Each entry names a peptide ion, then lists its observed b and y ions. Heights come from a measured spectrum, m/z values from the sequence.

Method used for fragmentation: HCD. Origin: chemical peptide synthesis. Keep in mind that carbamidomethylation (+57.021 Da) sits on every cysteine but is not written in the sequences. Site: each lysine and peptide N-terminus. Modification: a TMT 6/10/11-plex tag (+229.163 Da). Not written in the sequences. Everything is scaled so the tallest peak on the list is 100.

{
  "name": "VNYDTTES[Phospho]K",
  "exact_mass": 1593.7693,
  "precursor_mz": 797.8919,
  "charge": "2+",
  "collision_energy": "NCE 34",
  "mz": [329.239,376.276,443.282,606.345,721.372,822.419,923.467,1052.510],
  "RelativeIntensity": [77,55,46,18,100,17,18,17],
  "ion": ["b1","y1","b2","b3","b4","b5","b6","b7"]
}

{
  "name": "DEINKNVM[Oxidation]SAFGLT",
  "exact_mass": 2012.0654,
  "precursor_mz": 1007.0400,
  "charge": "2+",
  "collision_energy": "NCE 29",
  "mz": [120.066,233.150,290.171,345.197,437.239,474.240,508.277,587.324,595.309,636.372,701.367,709.889,753.405,788.924,862.458,890.969,947.511,1058.625,1172.668,1271.736,1312.713,1418.771,1426.756,1576.840],
  "RelativeIntensity": [1,4,1,32,4,22,1,22,2,44,9,32,38,80,70,100,86,5,7,9,1,2,2,1],
  "ion": ["y1","y2","y3","b1","y4","b2","y5","b3","y6","b7++","b4","b8++","b9++","b10++","b11++","b12++","b13++","b5","b6","b7","y10","b8","y11","b10"]
}

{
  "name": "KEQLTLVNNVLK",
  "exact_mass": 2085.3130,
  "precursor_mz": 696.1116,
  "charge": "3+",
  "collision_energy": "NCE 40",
  "mz": [294.218,358.739,376.276,422.768,479.310,489.360,529.834,586.376,587.428,588.428,635.910,692.932,702.471,716.471,749.953,750.453,799.488,816.514,844.529,915.582,957.613,1028.667,1058.661,1129.714,1171.745,1242.798,1270.813,1384.856,1498.899,1499.899],
  "RelativeIntensity": [3,23,52,52,45,62,100,51,6,18,20,20,14,6,9,8,9,27,9,10,10,4,10,3,6,1,3,1,1,1],
  "ion": ["b1++","b2++","y1","b3++","b4++","y2","b5++","b6++","b1","y3","b7++","b8++","y4","b2","b9++","y11++","b10++","y5","b3","y6","b4","y7","b5","y8","b6","y9","b7","b8","b9","y11"]
}

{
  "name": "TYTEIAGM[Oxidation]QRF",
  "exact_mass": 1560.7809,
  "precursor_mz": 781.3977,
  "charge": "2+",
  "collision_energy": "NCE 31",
  "mz": [331.218,494.281,698.858,724.371,837.456,838.424,908.493,965.514,1231.578],
  "RelativeIntensity": [50,25,25,100,75,25,75,50,25],
  "ion": ["b1","b2","b10++","b4","b5","y7","b6","b7","y10"]
}

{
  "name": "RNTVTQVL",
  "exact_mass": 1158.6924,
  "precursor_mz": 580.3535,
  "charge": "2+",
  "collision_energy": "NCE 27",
  "mz": [132.102,231.170,350.719,359.229,386.271,401.243,460.277,465.272,514.806,700.430,801.478,929.537],
  "RelativeIntensity": [3,8,2,1,1,3,2,51,100,4,3,7],
  "ion": ["y1","y2","b4++","y3","b1","b5++","y4","b6++","b7++","b4","b5","b6"]
}

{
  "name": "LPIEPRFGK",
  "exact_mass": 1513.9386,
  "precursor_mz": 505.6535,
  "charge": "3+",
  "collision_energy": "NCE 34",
  "mz": [343.254,376.276,417.263,433.297,468.297,553.391,580.366,586.853,682.434],
  "RelativeIntensity": [16,2,100,3,2,4,6,17,22],
  "ion": ["b1","y1","y5++","y2","b6++","b3","y3","y8++","b4"]
}

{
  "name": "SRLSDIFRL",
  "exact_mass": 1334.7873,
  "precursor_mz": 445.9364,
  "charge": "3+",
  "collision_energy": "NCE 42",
  "mz": [132.102,237.155,288.203,293.697,317.202,337.213,394.727,435.271,451.269,524.803,548.355,663.382,750.414,788.446,863.499],
  "RelativeIntensity": [2,12,3,2,6,2,100,41,9,6,14,5,13,6,3],
  "ion": ["y1","b2++","y2","b3++","b1","b4++","b5++","y3","b6++","b7++","y4","y5","y6","b5","y7"]
}

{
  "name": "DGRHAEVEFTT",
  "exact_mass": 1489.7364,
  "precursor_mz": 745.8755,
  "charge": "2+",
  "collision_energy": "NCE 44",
  "mz": [120.066,221.113,345.197,383.712,402.219,448.233,497.767,558.320,562.288,635.823,695.379,766.416,895.458,994.527,1123.569,1146.554],
  "RelativeIntensity": [14,7,31,14,7,100,17,15,36,2,2,2,9,2,5,5],
  "ion": ["y1","y2","b1","b5++","b2","b6++","b7++","b3","b8++","b9++","b4","b5","b6","b7","b8","y10"]
}

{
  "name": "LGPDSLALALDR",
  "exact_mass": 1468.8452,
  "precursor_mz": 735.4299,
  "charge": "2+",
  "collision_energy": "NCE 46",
  "mz": [175.119,290.146,343.254,400.276,403.230,474.267,587.351,612.355,658.388,699.387,771.472,812.472,858.504,883.509,973.531,996.593,1067.630,1070.584,1127.605],
  "RelativeIntensity": [100,8,31,18,6,10,6,33,6,35,4,19,27,22,2,4,1,3,7],
  "ion": ["y1","y2","b1","b2","y3","y4","y5","b4","y6","b5","y7","b6","y8","b7","y9","b8","b9","y10","y11"]
}

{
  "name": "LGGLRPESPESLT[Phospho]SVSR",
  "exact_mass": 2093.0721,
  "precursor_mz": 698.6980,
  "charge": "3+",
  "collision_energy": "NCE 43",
  "mz": [175.119,262.151,315.136,343.254,361.219,363.745,400.276,412.271,448.251,457.297,476.793,520.309,570.381,633.356,676.872,733.414,952.578],
  "RelativeIntensity": [100,23,4,49,10,34,22,4,28,70,34,31,57,57,51,11,7],
  "ion": ["y1","y2","y5++","b1","y3","b5++","b2","b6++","y4","b3","b7++","b8++","b4","b10++","b11++","b12++","b7"]
}

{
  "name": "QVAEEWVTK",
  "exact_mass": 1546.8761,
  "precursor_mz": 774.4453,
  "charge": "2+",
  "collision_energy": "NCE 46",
  "mz": [358.229,376.276,457.297,477.323,528.334,576.392,657.377,762.471,786.419,891.514,972.499,1091.593],
  "RelativeIntensity": [100,23,40,25,30,8,31,4,25,2,4,2],
  "ion": ["b1","y1","b2","y2","b3","y3","b4","y4","b5","y5","b6","y7"]
}

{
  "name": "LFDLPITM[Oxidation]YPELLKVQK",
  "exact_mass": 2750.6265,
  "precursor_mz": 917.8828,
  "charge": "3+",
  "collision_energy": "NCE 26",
  "mz": [605.350,706.966,718.434,912.539,1017.607,1074.149],
  "RelativeIntensity": [100,33,33,67,67,67],
  "ion": ["b3","y8++","b4","y11++","y13++","y14++"]
}